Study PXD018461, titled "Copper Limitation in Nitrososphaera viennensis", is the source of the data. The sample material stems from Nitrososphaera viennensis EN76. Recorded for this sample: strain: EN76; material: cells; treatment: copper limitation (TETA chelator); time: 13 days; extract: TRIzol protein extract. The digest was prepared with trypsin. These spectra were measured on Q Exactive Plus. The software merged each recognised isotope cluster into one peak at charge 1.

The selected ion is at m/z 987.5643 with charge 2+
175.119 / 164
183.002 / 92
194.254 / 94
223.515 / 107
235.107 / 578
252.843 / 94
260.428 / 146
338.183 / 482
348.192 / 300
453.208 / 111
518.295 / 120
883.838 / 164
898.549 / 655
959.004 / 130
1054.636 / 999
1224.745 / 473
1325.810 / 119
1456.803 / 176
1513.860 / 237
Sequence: AYLIGMTGIGVGVAGIAIAAR
Confidence in the match: good
Modified residues: none
Calculated monoisotopic mass: 1973.1132 Da
Matched intensity: 67%
Backbone bonds with an ion: 8 of 20
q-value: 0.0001
Species: Nitrososphaera viennensis
Neutral mass: 1973.114 Da
Explained peaks:
y1 175.119
b2 235.107
b3 348.192
b5 518.295
y10 898.549
y12 1054.636
y14 1224.745
y17 1513.860